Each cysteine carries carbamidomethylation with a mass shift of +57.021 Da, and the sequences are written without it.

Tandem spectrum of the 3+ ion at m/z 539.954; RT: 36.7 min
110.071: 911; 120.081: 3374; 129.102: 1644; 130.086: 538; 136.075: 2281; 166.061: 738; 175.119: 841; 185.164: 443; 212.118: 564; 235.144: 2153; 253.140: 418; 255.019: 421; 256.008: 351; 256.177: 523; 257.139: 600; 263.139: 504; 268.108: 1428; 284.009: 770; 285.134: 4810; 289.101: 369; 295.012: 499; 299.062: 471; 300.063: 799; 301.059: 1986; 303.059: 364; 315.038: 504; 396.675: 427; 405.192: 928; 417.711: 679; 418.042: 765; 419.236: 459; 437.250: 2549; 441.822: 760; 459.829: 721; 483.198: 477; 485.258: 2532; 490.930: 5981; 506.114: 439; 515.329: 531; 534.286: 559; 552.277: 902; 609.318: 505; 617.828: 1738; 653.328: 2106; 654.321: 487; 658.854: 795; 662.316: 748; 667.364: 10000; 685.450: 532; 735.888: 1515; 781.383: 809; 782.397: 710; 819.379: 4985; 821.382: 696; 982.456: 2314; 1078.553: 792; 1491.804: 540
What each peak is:
* 175.12 = y_1
* 437.25 = y_3
* 552.28 = y_4
* 653.33 = y_5
* 781.38 = y_6
* 1078.55 = y_9
* 617.83 = y_10 2+
* 667.36 = y_11 2+
* 735.89 = y_12 2+
* 490.93 = y_12 3+
* 285.13 = b_2
* 419.24 = b_7 2+
* 609.32 = y_10-NH3 2+
* 658.85 = y_11-NH3 2+
* 257.14 = a_2
* 235.14 = int. VY-CO
* 256.18 = int. VR
* 263.14 = int. VY
* 110.07 = H immonium
* 120.08 = F immonium
* 136.08 = Y immonium
Sequence: FHVRPVTQTDVYR
Reliability: 0.99
Modifications: none
Explained intensity: 58%
Bond coverage: 9 of 12
Protein match: Rho-associated protein kinase 2 (ROCK2, O75116)
Position in protein: 1206-1218
Stretches of unproven order: P5-T7, V11-Y12

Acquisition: The sample was obtained from Homo sapiens. The method of fragmentation was HCD.